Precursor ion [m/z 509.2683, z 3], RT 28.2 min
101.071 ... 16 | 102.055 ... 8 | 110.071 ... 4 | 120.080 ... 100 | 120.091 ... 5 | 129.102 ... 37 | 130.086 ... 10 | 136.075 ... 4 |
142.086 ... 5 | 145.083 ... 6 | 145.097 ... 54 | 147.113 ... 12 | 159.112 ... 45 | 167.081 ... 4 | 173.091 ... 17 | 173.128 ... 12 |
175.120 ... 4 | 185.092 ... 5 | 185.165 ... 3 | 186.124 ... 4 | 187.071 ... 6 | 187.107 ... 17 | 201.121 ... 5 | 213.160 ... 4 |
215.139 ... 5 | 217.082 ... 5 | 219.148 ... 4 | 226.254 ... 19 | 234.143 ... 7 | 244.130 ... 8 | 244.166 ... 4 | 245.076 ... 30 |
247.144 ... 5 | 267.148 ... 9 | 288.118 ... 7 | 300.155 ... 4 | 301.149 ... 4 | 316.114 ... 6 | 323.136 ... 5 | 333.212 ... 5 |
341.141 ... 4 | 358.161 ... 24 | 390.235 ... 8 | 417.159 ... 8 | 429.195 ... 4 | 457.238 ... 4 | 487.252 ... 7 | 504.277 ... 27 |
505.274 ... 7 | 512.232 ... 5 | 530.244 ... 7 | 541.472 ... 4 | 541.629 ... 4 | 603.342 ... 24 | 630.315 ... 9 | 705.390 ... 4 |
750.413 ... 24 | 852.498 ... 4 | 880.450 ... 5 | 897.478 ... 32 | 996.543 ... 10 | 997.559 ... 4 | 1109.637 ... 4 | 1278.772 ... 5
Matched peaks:
102.055 immonium E
120.080 immonium F
129.102 y1-18
130.086 y1-17
145.097 a2
147.113 y1
173.091 b2
185.165 internal LV-28
187.071 internal AD
187.107 y3-17^2
213.160 internal LV
217.082 internal DE-28
219.148 internal VF-28
244.130 y4-17^2
245.076 internal DE
247.144 internal VF
288.118 b3
316.114 internal ADE
333.212 y2
358.161 internal DEL
390.235 y3
417.159 b4
429.195 internal ADEL
457.238 internal VNGK(cm)
487.252 y4-17
504.277 y4
512.232 b5-18
530.244 b5
603.342 y5
750.413 y6
880.450 y7-17
897.478 y7
996.543 y8
1109.637 y9
Call: TADELVFFVNGK(cm)K
Conf.: 75%
Measured neutral mass: 1524.783 Da

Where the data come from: Proteins were subjected to digestion with trypsin. Acquisition was done on Orbitrap Exploris 480.